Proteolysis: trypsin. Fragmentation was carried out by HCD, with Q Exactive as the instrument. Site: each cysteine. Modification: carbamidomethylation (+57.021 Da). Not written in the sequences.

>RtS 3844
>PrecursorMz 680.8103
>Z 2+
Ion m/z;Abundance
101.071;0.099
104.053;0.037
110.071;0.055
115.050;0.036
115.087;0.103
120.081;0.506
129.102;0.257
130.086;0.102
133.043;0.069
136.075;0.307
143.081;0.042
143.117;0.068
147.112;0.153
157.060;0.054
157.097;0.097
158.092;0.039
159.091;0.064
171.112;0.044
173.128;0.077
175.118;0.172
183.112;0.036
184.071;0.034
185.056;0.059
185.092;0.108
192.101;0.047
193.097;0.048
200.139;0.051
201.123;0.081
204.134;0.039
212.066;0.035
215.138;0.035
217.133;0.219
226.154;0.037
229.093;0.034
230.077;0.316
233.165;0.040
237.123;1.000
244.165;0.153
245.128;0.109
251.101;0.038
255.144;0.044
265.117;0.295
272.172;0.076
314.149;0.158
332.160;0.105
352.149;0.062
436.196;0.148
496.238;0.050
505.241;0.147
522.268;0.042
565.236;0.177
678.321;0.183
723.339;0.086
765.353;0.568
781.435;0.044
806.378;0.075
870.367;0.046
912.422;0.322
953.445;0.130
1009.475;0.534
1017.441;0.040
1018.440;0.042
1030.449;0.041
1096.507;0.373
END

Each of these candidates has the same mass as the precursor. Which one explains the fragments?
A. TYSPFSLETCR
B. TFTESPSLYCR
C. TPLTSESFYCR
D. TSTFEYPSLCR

Choose A, TYSPFSLETCR.

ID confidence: 0.99
Labelled peaks: y1 at 175.118; y3 at 436.196; y4 at 565.236; y5 at 678.321; y6 at 765.353; y7 at 912.422; y8 at 1009.475; y8^2 at 505.241; y9 at 1096.507; b2 at 265.117; b3 at 352.149; y1-NH3 at 158.092; y8-H2O^2 at 496.238; a2 at 237.123; int(SP-CO) at 157.097; int(SL-CO) at 173.128; int(SL-H2O) at 183.112; int(SP) at 185.092; int(SL) at 201.123; int(PF-CO) at 217.133; int(PF) at 245.128; int(YS) at 251.101; int(SPF-H2O) at 314.149; int(SPF) at 332.160; immonium F at 120.081; immonium C(cam) at 133.043; immonium Y at 136.075